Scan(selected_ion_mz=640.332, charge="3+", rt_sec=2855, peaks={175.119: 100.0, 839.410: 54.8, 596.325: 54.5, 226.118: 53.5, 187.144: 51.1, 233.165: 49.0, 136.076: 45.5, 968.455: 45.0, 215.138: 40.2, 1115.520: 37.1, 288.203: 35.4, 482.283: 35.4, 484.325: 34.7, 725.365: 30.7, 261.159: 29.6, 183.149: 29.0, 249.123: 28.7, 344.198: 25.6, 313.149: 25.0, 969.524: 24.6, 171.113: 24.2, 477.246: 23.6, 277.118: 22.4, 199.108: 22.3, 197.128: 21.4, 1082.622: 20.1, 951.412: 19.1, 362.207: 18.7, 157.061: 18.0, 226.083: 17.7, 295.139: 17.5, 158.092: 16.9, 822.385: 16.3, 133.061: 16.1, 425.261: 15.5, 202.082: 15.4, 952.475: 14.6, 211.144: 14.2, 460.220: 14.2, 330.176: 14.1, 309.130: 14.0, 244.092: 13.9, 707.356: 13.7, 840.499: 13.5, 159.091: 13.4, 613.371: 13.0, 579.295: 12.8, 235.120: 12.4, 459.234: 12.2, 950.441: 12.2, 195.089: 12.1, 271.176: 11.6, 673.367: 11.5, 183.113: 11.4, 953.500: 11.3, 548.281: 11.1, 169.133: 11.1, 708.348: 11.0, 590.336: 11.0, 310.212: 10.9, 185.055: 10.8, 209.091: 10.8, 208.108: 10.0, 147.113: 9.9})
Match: SNKFLTLFENENGHIR - 0.99
Modifications: none
Chemical formula: C85H131N25O26
Bonds covered: 12 of 15
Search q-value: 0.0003
Annotated peaks: 175.119 -> y1; 839.410 -> y7; 596.325 -> y5; 187.144 -> internal-LT-CO; 233.165 -> internal-FL-CO; 968.455 -> y8; 215.138 -> internal-LT; 1115.520 -> y9; 288.203 -> y2; 482.283 -> y4; 725.365 -> y6; 261.159 -> internal-FL; 249.123 -> internal-FE-CO; 344.198 -> internal-FLT-H2O; 313.149 -> b3-NH3; 477.246 -> b4; 277.118 -> internal-FE; 197.128 -> internal-LT-H2O; 362.207 -> internal-FLT; 226.083 -> internal-EN-H2O; 158.092 -> y1-NH3; 822.385 -> y7-NH3; 425.261 -> y3; 202.082 -> b2; 460.220 -> b4-NH3; 330.176 -> b3; 309.130 -> internal-NGH; 244.092 -> internal-EN; 707.356 -> y6-H2O; 579.295 -> y5-NH3; 459.234 -> b4-H2O; 950.441 -> y8-H2O; 195.089 -> internal-GH; 271.176 -> y2-NH3; 673.367 -> b6-H2O; 708.348 -> y6-NH3; 185.055 -> b2-NH3

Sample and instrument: The enzyme used for digestion was trypsin. Spectra were acquired by HCD fragmentation.